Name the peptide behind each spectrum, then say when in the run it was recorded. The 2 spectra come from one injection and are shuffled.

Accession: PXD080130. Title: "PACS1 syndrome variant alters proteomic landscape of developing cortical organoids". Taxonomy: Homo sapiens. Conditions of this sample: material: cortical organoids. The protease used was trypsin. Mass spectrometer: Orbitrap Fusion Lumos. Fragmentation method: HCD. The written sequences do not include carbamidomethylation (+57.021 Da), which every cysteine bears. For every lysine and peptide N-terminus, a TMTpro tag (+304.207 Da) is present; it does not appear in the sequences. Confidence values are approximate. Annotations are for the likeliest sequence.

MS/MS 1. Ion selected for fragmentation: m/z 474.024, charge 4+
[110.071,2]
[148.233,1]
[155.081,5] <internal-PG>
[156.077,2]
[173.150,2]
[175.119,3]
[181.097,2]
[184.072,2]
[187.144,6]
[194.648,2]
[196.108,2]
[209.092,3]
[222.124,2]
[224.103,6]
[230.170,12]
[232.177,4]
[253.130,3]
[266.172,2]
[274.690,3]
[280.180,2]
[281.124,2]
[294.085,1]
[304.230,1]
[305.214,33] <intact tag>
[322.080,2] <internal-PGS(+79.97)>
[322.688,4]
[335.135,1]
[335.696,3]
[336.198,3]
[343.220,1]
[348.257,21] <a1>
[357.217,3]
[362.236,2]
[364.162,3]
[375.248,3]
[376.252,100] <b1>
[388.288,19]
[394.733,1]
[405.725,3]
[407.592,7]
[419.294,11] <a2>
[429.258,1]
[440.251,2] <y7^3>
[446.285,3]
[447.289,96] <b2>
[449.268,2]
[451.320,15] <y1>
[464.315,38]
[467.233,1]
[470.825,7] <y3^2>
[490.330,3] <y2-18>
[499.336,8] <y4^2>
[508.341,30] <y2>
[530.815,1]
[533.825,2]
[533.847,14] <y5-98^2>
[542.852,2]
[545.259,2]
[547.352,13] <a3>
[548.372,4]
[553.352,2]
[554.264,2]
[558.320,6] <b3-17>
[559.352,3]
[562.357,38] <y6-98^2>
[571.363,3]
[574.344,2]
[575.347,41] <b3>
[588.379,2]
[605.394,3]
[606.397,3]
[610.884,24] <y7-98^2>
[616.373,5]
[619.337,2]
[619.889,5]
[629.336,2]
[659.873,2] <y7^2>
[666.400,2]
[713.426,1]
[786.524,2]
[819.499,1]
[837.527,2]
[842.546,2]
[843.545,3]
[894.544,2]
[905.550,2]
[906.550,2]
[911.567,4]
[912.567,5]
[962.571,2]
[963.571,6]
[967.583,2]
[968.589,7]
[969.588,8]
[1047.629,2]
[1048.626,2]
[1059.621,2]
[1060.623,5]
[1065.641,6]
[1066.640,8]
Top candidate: AAQPGS(+79.97)GKGK
Certainty: 0.99
Also possible: none close
Retention time: 43.0 min

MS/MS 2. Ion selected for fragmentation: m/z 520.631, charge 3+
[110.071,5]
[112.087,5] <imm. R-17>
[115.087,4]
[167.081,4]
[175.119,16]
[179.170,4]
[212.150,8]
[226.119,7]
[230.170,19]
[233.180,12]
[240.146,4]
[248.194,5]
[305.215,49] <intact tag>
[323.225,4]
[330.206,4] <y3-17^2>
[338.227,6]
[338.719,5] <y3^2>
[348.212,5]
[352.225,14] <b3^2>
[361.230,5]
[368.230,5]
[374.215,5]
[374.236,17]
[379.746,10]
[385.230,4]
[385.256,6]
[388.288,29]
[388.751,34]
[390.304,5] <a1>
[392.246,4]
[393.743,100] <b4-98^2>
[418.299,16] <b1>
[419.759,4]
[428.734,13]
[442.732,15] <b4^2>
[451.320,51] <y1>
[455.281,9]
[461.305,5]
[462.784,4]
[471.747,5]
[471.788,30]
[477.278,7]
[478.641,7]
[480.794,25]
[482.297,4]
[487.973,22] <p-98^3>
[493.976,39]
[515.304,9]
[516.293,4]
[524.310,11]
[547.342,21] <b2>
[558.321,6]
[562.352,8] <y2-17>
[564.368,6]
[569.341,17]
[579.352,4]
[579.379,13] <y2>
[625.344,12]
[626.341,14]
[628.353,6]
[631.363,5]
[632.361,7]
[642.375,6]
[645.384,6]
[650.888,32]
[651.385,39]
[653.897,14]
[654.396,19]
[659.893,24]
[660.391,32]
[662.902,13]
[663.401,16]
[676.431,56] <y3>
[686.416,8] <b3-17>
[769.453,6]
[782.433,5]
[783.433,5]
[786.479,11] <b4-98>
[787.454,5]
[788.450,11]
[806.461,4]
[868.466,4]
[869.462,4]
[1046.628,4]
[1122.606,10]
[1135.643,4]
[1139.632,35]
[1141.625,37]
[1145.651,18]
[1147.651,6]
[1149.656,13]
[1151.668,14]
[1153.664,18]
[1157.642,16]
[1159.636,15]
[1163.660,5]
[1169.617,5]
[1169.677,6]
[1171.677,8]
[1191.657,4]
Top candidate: LERT(+79.97)PQK
Certainty: 0.99
Also possible: none close
Retention time: 47.8 min